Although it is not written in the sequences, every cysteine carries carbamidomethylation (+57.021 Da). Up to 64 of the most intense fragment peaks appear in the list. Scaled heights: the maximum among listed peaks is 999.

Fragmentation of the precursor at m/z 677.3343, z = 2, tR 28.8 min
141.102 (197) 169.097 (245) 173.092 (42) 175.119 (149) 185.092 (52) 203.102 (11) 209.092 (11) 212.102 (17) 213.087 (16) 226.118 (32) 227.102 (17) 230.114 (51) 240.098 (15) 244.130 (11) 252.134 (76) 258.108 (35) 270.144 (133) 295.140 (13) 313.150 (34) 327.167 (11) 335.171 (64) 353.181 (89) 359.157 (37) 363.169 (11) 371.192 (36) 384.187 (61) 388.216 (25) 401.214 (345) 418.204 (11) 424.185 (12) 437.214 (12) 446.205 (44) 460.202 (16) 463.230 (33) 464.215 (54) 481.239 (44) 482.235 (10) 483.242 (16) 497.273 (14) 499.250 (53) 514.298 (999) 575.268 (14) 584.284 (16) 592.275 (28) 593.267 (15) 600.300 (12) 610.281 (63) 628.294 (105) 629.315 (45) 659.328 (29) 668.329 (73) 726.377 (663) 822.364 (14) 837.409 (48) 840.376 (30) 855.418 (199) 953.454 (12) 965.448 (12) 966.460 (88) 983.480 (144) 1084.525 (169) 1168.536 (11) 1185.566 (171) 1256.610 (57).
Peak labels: 175.119 y1 +R, 401.214 y3 +PE, 514.298 y4 +I, 726.377 y6 +PD, 855.418 y7 +E, 983.480 y8 +Q, 1084.525 y9 +T, 1185.566 y10 +T, 1256.610 y11 +A, 169.097 b2 +PA, 270.144 b3 +T, 371.192 b4 +T, 499.250 b5 +Q, 628.294 b6 +E, 840.376 b8 +PD, 953.454 b9 +I, 384.187 y3-NH3, 497.273 y4-NH3, 837.409 y7-H2O, 966.460 y8-NH3, 483.242 y8-H2O 2+, 1168.536 y10-NH3, 584.284 y10-H2O 2+, 252.134 b3-H2O, 353.181 b4-H2O, 481.239 b5-H2O, 610.281 b6-H2O, 822.364 b8-H2O, 141.102 a2, 600.300 a6, 668.329 p-H2O 2+, 173.092 int. AT, 185.092 int. PD-CO, 203.102 int. TT, 209.092 int. EP-H2O, 212.102 int. TQ-H2O, 213.087 int. PD, 227.102 int. EP, 230.114 int. TQ, 240.098 int. QE-H2O, 258.108 int. QE, 359.157 int. TQE, 460.202 int. TTQE
Call: PATTQEPDIPER [confident, 99%]
Elemental formula: C57H92N16O22 | Calculated mass: 1352.6572 Da | Intensity explained: 90% | Cleavages seen: 9 of 11 | Protein match: Syndecan-3 (SDC3, O75056) | Protein's organism: Homo sapiens | Observed mass: 1352.654 Da

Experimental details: In terms of species, the sample is from Homo sapiens. Proteins were cut into peptides with trypsin. Fragmentation: HCD.